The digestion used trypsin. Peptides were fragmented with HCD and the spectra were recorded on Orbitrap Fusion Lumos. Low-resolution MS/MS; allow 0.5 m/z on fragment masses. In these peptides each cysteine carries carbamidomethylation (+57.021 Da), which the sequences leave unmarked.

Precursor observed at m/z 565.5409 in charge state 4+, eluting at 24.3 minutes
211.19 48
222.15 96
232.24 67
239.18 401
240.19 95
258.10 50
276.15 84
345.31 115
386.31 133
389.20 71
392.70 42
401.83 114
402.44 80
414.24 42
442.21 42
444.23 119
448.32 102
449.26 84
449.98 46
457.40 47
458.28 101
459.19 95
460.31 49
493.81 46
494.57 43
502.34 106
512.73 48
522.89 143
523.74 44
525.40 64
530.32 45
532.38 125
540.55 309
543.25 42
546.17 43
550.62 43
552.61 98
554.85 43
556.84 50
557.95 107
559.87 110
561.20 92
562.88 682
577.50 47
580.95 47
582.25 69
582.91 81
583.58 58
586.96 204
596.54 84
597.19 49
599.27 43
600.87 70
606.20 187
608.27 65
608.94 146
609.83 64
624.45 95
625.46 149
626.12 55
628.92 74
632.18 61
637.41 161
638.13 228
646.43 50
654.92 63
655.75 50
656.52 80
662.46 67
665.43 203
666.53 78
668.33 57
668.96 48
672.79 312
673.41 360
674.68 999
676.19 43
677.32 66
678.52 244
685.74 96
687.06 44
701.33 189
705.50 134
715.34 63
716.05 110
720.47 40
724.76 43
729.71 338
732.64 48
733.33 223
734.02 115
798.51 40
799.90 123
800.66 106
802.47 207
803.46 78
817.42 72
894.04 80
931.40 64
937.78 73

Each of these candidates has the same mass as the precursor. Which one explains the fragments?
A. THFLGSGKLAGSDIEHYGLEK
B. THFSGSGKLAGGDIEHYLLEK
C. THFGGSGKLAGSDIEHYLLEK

Choice B, THFSGSGKLAGGDIEHYLLEK.

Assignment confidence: very strong
Peak labels: 276.15 y2, 665.43 y5, 637.41 y11(2+), 672.79 y12(2+), 894.04 y17(2+), 674.68 y19(3+), 239.18 b2, 386.31 b3, 530.32 b5, 458.28 b9(2+), 493.81 b10(2+), 211.19 a2, 401.83 b8(2+) or y6(2+), 502.34 y4 or a5, 729.71 y13(2+) or b15(2+), 802.47 y6 or b8, 561.20 precursor-H2O(4+), 666.53 y5 isotope